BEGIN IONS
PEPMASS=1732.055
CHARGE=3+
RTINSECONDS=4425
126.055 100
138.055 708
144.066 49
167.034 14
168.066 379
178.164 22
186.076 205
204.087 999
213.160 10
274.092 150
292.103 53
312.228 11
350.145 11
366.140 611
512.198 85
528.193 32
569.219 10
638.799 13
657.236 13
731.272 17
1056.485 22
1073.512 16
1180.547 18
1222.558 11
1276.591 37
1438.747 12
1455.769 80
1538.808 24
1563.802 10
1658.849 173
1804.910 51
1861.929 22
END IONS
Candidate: VLVAPPSEEANTTK with an N-glycan of about 3738 Da, composition not settled [0.90]
Measured neutral mass: 5193.143 Da
What each peak is:
- 204.087: oxonium HexNAc
- 138.055: oxonium HexNAc fragment
- 366.140: oxonium HexHexNAc
- 168.066: oxonium HexNAc-2H2O
- 186.076: oxonium HexNAc-H2O
- 1658.849: Y1
- 274.092: oxonium NeuAc-H2O
- 512.198: oxonium HexHexNAcFuc
- 1455.769: Y0
- 292.103: oxonium NeuAc
- 1804.910: Y1+Fuc
- 144.066: oxonium HexNAc fragment
- 528.193: oxonium Hex2HexNAc
- 1056.485: y10-NH3
- 1861.929: Y2
- 1073.512: y10
- 657.236: oxonium HexHexNAcNeuAc
- 312.228: b3
- 213.160: b2

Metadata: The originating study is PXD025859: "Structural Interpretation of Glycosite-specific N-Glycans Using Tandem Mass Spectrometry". Conditions of this sample: organism: Mus musculus; material: brain; treatment: untreated; extract: C18 desalting, MAX then HILIC glycopeptide enrichment. Protein cleavage by trypsin. The mass spectrometer used was Orbitrap Fusion Lumos, with HCD as the fragmentation method.